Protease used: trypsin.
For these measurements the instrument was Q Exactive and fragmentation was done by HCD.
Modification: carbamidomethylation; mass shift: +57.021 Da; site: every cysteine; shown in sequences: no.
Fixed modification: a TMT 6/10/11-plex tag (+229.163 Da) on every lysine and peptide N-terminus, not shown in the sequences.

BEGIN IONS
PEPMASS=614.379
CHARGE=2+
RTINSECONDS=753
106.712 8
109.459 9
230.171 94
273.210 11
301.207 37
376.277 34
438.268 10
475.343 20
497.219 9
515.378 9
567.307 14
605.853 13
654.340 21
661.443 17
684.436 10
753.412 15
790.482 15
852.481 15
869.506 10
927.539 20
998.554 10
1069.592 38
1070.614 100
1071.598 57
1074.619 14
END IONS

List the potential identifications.
AHESVVK
ID confidence: 99%
Alternatives: n/a

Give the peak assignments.
230.171: intact tag
273.210: a1
301.207: b1
376.277: y1
438.268: b2
475.343: y2
567.307: b3
605.853: precursor-NH3²⁺
654.340: b4
661.443: y4
753.412: b5
790.482: y5
852.481: b6
927.539: y6

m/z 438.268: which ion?
m/z 438.268 corresponds to b2, i.e. the first 2 residues (AH), charge 1+.

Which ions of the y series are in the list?
y1, y2, y4, y5 and y6.

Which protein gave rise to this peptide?
Cytochrome c oxidase subunit 4 isoform 1, mitochondrial (COX4I1, P13073), residues 23 to 29.

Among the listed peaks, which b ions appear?
b1, b2, b3, b4, b5 and b6.